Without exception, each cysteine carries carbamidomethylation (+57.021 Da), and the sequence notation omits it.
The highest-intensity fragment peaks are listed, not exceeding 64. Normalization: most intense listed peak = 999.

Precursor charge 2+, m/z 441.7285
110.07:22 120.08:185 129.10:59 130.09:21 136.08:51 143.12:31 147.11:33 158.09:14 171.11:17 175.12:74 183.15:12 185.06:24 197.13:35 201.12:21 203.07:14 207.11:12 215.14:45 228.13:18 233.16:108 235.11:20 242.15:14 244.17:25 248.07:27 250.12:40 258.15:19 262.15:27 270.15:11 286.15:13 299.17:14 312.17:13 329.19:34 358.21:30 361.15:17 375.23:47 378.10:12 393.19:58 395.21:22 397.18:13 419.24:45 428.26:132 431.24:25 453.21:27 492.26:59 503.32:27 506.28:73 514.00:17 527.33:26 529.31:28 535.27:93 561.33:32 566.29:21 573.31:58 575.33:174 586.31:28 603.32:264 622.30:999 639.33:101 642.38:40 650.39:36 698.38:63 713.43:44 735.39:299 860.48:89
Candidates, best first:
1. FLSCLSR, 99%
Mods: only the fixed ones
Molecular formula: C38H63N11O11S
Error: -0.5 ppm
Backbone bonds with an ion: 6 of 6
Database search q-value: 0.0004
Protein match: AMP-dependent synthetase/ligase domain-containing protein (PPAR00522_LOCUS22549, A0A7S0VR33)
Location: 166-172
Stretches of unproven order: none
Peak identities:
immonium F	120.08
y1-NH3	158.09
y1	175.12
int(LS)	201.12
a2	233.16
int(SC)	248.07
y2	262.15
y3-NH3	358.21
int(LSC)	361.15
y3	375.23
y4	535.27
y5	622.30
y6	735.39

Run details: The biological source of the sample is Polytomella sp. SAG 198.80. Protease for the digest: trypsin. Spectra from Q Exactive HF.